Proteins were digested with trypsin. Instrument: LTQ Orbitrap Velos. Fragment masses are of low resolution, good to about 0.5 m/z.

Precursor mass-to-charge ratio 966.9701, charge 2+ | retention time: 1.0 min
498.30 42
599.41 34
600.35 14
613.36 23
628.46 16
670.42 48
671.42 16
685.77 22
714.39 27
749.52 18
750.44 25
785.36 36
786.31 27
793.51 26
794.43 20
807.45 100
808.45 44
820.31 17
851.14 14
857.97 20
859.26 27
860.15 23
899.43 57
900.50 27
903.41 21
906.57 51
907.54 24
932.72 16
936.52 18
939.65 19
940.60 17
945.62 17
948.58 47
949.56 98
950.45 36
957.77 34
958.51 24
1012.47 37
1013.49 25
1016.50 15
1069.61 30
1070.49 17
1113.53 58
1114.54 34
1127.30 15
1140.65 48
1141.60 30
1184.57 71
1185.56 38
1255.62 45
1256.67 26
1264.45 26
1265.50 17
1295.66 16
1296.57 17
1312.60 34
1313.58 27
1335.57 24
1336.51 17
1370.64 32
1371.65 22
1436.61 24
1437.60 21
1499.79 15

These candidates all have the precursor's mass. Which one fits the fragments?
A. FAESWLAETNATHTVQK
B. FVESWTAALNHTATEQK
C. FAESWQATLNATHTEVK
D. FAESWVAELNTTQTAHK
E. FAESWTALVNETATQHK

C: FAESWQATLNATHTEVK. Tally of matched b and y ions: 5 for A, 4 for B, 12 for C, 8 for D and 7 for E.

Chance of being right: 0.95
Fragment matches: y5 at 613.36, y6 at 714.39, y7 at 785.36, y14++ at 793.51, b7 at 820.31, y15++ at 857.97, y8 at 899.43, y8 isotope at 900.50, b8-H2O at 903.41, precursor-H2O++ at 957.77, y9 at 1012.47, y9 isotope at 1013.49, b9-H2O at 1016.50, y10 at 1113.53, y10 isotope at 1114.54, y11 at 1184.57, y11 isotope at 1185.56, y12 at 1312.60, y12 isotope at 1313.58